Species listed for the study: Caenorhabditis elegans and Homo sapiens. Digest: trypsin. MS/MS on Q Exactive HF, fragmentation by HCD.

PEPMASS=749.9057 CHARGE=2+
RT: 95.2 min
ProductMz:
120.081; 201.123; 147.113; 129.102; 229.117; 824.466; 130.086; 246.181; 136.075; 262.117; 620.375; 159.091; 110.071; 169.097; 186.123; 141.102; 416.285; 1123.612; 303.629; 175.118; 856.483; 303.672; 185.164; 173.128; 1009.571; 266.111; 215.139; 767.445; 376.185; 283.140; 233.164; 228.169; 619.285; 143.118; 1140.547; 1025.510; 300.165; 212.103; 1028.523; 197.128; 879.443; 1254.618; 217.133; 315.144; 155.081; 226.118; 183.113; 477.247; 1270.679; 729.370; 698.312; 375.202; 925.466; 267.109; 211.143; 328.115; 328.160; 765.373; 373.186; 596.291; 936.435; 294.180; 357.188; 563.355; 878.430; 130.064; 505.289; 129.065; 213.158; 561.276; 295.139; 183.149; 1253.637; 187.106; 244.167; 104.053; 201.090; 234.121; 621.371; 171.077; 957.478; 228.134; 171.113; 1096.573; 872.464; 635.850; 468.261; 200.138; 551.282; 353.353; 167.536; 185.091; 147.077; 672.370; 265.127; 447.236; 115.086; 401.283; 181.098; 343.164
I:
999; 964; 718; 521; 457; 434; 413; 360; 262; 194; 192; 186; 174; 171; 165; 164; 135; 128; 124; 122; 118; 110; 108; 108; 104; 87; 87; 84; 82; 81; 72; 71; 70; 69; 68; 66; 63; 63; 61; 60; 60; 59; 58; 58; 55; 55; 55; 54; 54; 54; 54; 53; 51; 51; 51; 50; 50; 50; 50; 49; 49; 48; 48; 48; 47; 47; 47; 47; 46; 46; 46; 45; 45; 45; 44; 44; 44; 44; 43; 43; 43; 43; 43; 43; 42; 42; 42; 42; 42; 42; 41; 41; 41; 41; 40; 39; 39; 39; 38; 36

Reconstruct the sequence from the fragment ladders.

Neutral mass 1497.797 Da (precursor m/z 749.9057, 2+).

y ions, from the C-terminus, starting at water plus a proton (19.018):
y1 147.113: +128.095 = K
y2 246.181: +99.068 = V
y4 416.285: +170.104 = possibly A + V, or G + L/I (order not shown)
y5 563.355: +147.070 = F
y6 620.375: +57.020 = G
y7 767.445: +147.070 = F
y8 824.466: +57.021 = G
y9 1009.571: +185.105 = K(+57.02)
y10 1123.612: +114.041 = N
y11 1270.679: +147.067 = F
From the final y ion to the full peptide (MH+): 228.13 = possibly D + L/I, or E + V (order not shown)

The b series goes from the N-terminus, and its starting value is a proton (1.007):
b2 229.117: +228.110 = possibly D + L/I, or E + V, or M + P (order not shown)
b3 376.185: +147.068 = F
b? 879.443: +503.258 = residues left unassigned
b? 1140.547: +261.104 = possibly F + N (order not shown)
b? 1253.637: +113.090 = L/I
Final b -> MH+ less water: 227.16 = possibly A + R, or K + V (order not shown)

The complement of y 416.285 lies 57.02 from b 1140.547: G

Sequence with mass gaps: (228.110 Da)FNK(+57.02)GFGFGLVK. Leu and Ile weigh the same, so both are written L.

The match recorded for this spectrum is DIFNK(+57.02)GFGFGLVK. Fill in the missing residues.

DI weighs 228.111, for the gap of 228.110.
The peptide's calculated mass is 1497.798 Da.

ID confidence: 0.90
Identified fragments:
147.113: y1
246.181: y2
416.285: y4
563.355: y5
620.375: y6
767.445: y7
824.466: y8
1009.571: y9
505.289: y9^2+
1123.612: y10
1270.679: y11
635.850: y11^2+
229.117: b2
376.185: b3
879.443: b7
1140.547: b10
1253.637: b11
129.102: y1-H2O
130.086: y1-NH3
228.169: y2-H2O
201.123: a2
143.118: internal-GL-CO
171.113: internal-GL
185.164: internal-LV-CO
213.158: internal-LV
234.121: internal-FN-CO
262.117: internal-FN
300.165: internal-NK(+57.02)
357.188: internal-NK(+57.02)G
375.202: internal-IFN
447.236: internal-FNK(+57.02)
120.081: immonium F